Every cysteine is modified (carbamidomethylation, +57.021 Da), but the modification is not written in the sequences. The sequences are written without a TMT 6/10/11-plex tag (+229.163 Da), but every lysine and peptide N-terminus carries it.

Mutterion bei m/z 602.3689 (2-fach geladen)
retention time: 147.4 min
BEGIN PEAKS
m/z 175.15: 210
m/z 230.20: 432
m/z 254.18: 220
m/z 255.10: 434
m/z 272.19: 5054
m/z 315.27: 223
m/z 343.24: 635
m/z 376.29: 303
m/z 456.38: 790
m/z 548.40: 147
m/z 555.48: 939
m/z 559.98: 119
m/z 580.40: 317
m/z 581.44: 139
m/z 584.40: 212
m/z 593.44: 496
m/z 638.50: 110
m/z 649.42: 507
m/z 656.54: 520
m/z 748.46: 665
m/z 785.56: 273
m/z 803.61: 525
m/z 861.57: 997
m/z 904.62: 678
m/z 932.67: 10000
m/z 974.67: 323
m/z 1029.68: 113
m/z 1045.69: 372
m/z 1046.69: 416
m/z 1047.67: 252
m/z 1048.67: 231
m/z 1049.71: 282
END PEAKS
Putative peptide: LLVTFEPR
ID confidence: 99%
Other candidates: none found
PTMs: only the fixed ones
Elemental formula: C54[13C]4H95N12[15N]O14
Precursor mass error: +0.5 ppm
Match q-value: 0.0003
Precursor neutral mass: 1202.723 Da
Explained peaks:
175.15 y1
254.18 y2-H2O
272.19 y2
315.27 a1
343.24 b1
456.38 b2
548.40 y4
555.48 b3
593.44 p-H2O^2
638.50 b4-H2O
649.42 y5
656.54 b4
748.46 y6
785.56 b5-H2O
803.61 b5
861.57 y7
904.62 a6
932.67 b6
1029.68 b7

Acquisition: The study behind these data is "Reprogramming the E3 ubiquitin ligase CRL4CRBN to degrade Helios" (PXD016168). Organism(s): Homo sapiens. Conditions of this sample: run type: fraction series; strain: Jurkat; material: cells; health: T-cell acute lymphoblastic leukemia cell line; time: 4 hours; tmt channels: vehicle (DMSO) x3, ALV1 1 µM, ALV2 1 µM; fraction: 13. Enzyme used for proteolysis: trypsin. Setup: Orbitrap Fusion Lumos, CID. Fragment masses are of low resolution, good to about 0.5 m/z.